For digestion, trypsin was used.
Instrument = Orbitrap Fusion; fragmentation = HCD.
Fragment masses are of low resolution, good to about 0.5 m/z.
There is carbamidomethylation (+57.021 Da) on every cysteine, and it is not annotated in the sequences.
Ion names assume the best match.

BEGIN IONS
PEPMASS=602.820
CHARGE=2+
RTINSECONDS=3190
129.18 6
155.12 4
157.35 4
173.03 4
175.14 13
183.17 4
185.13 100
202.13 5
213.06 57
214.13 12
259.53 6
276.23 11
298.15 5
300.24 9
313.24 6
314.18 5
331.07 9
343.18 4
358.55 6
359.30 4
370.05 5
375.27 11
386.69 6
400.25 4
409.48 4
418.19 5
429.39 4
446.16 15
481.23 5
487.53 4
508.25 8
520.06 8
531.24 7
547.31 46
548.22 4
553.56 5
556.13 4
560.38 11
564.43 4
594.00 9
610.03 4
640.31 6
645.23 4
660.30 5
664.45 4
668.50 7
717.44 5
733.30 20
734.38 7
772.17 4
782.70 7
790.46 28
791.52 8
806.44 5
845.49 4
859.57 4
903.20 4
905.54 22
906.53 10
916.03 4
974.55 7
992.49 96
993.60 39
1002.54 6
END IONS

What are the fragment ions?
175.14 = y1 +R, 276.23 = y2 +T, 375.27 = y3 +V, 446.16 = y4 +A, 547.31 = y5 +T, 733.30 = y6 +W, 790.46 = y7 +G, 905.54 = y8 +D, 992.49 = y9 +S, 213.06 = b2 +VL, 300.24 = b3 +S, 974.55 = y9-H2O, 640.31 = b6-H2O, 185.13 = a2, 1002.54 = a10, 594.00 = p-H2O++, 548.22 = y5 M+1, 734.38 = y6 M+1, 791.52 = y7 M+1, 906.53 = y8 M+1, 993.60 = y9 M+1

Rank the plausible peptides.
VLSDGWTAVTR [99%]

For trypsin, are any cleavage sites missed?
Zero.